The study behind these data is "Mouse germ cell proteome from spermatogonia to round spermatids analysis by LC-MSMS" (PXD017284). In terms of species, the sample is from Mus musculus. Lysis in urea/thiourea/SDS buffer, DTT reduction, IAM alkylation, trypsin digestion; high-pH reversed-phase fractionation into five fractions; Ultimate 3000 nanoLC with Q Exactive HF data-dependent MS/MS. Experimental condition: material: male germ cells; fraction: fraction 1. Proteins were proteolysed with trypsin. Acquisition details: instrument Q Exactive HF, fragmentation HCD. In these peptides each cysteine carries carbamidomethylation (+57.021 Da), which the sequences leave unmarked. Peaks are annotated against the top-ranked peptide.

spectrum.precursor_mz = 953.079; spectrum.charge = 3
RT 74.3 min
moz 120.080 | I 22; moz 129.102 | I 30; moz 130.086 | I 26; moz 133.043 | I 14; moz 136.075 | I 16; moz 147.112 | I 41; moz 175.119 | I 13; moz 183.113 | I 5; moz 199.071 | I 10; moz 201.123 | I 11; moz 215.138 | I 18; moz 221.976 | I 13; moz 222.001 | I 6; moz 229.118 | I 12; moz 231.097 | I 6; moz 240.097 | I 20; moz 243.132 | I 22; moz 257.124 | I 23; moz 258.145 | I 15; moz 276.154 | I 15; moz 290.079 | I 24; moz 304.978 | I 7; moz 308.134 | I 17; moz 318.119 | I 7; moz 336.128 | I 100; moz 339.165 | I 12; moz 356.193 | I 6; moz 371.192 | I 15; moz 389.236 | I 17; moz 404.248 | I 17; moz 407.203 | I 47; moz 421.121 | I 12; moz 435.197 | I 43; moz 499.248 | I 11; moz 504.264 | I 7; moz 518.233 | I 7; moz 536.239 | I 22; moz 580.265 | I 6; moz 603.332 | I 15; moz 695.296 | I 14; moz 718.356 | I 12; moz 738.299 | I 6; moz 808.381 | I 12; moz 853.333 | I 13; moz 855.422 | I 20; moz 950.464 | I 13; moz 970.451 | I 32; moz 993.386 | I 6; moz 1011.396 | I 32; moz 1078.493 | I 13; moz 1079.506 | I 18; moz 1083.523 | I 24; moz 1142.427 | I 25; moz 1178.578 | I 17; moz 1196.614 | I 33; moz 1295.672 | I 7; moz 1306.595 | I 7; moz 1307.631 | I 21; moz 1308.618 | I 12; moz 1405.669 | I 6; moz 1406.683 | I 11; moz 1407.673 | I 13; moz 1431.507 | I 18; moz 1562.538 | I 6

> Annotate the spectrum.
147.11 y1 +K
276.15 y2 +E
389.24 y3 +L
504.26 y4 +D
603.33 y5 +V
718.36 y6 +D
855.42 y7 +H
970.45 y8 +D
1083.52 y9 +I
1196.61 y10 +L
1295.67 y11 +V
199.07 b2 +[-17.0265]-QS
336.13 b3 +H
435.20 b4 +V
536.24 b5 +T
738.30 b7 +SD
853.33 b8 +D
1011.40 b10 +TG
1142.43 b11 +M
1431.51 b13 +CE
1562.54 b14 +M
129.10 y1-H2O
130.09 y1-NH3
258.15 y2-H2O
318.12 b3-H2O
518.23 b5-H2O
993.39 b10-H2O
308.13 a3
407.20 a4
183.11 int(VT-H2O)
201.12 int(VT)
215.14 int(LE-CO)
229.12 int(ID)
243.13 int(LE)
290.08 int(CE)
421.12 int(MCE)
133.04 immonium C(cam)

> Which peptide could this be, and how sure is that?
[-17.0265]-QSHVTSDDTGMCEMVLIDHDVDLEK
Est. probability: 99%

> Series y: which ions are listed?
y1, y2, y3, y4, y5, y6, y7, y8, y9, y10 and y11.

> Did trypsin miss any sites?
There are none.